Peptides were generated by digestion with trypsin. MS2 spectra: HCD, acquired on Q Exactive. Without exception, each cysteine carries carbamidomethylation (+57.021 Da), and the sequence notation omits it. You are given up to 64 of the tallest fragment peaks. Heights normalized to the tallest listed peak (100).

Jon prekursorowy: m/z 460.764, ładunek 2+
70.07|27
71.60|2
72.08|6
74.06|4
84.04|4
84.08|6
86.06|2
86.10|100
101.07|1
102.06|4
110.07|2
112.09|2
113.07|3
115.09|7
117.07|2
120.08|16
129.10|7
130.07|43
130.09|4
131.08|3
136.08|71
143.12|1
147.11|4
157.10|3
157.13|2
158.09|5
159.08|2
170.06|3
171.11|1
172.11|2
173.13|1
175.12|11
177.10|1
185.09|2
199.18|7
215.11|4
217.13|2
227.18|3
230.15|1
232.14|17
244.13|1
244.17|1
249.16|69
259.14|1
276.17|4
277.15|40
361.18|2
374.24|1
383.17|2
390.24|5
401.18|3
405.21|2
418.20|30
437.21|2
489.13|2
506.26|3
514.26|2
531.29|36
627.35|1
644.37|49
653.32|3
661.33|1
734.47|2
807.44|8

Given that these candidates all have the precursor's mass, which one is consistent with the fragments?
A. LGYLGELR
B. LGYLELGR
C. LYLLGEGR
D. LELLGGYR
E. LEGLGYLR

C
How many b and y ions match? 3 for A, 4 for B, 9 for C, 2 for D and 2 for E.

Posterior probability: 0.95
Peaks accounted for: 84.04 [E-H2O immonium], 86.10 [L/I immonium], 102.06 [E immonium], 112.09 [R-NH3 immonium], 136.08 [Y immonium], 143.12 [int(LG-CO)], 158.09 [y(1)-NH3], 171.11 [int(LG)], 175.12 [y(1)], 199.18 [int(LL-CO)], 215.11 [y(2)-NH3], 227.18 [int(LL)], 232.14 [y(2)], 249.16 [a(2)], 277.15 [b(2)], 361.18 [y(3)], 390.24 [b(3)], 401.18 [y(4)-NH3], 418.20 [y(4)], 514.26 [y(5)-NH3], 531.29 [y(5)], 627.35 [y(6)-NH3], 644.37 [y(6)], 807.44 [y(7)]